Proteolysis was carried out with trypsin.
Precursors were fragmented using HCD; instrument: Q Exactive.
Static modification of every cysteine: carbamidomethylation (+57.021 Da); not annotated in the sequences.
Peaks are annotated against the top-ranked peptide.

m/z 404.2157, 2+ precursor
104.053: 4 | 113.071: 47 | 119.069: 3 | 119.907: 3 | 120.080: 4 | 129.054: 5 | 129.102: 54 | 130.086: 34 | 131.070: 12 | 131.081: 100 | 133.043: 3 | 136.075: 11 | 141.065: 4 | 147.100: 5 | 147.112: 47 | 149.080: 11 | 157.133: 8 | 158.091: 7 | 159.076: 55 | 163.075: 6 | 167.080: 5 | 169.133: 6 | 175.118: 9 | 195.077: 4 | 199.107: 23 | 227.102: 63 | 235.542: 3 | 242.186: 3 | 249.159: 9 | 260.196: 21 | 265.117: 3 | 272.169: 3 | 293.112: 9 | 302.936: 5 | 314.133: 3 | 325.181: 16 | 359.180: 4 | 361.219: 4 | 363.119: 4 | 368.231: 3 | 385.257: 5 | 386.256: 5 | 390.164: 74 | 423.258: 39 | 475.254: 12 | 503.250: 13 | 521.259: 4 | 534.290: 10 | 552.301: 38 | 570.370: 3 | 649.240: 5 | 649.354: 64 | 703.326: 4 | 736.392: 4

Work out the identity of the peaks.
{"147.112": "y1 +K", "260.196": "y2 +L", "423.258": "y3 +Y", "552.301": "y4 +E", "649.354": "y5 +P", "325.181": "y5(2+)", "736.392": "y6 +S", "159.076": "b2 +AS", "129.102": "y1-H2O", "130.086": "y1-NH3", "242.186": "y2-H2O", "534.290": "y4-H2O", "141.065": "b2-H2O", "131.081": "a2", "199.107": "internal PE-CO", "227.102": "internal PE", "265.117": "internal EY-CO", "293.112": "internal EY", "314.133": "internal SPE", "390.164": "internal PEY", "503.250": "internal PEYL", "136.075": "Y immonium"}

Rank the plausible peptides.
ASPEYLK
Estimated confidence: near certain

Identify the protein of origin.
Tetratricopeptide repeat protein 13 (TTC13, Q8NBP0), residues 422 to 428.

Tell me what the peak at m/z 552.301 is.
m/z 552.301 is y4: the last 4 residues (EYLK), charge 1+.